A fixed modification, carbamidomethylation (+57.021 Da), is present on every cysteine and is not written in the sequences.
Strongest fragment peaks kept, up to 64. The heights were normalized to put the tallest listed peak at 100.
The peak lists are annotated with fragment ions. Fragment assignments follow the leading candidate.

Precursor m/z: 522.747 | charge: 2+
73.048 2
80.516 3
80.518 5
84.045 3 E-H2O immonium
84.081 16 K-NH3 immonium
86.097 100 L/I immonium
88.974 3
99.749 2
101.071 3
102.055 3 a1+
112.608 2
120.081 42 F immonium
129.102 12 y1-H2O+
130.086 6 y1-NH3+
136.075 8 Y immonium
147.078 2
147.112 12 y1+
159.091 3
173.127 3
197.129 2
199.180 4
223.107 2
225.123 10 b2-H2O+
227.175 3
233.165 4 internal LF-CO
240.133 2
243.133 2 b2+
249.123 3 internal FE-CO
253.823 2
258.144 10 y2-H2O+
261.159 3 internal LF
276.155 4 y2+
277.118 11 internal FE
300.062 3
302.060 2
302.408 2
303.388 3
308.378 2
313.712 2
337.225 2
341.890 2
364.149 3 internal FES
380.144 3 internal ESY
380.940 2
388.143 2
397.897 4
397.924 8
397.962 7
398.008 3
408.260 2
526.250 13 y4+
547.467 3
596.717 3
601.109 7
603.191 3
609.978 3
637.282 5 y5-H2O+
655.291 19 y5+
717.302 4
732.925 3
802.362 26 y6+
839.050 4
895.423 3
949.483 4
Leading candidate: (+42.01)-SLFESYEK (confidence 0.99)
Modified residues: acetylation on the N-terminus
Elemental formula: C48H69N9O17
Theoretical neutral mass: 1043.4811 Da
Explained intensity: 72%
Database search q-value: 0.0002
Protein match: Vesicle transport through interaction with t-SNAREs homolog 1A (A0A3Q0KH96)
Organism: Schistosoma mansoni
Neutral mass: 1043.479 Da
Order not shown by the fragments: S1-L2, S5-Y6

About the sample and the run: The sample was sourced from Schistosoma mansoni. Experimental condition: material: esophageal fragment of adult worm; time: adult, 45 days after mouse infection. Protease for the digest: trypsin. Recorded on Q Exactive HF.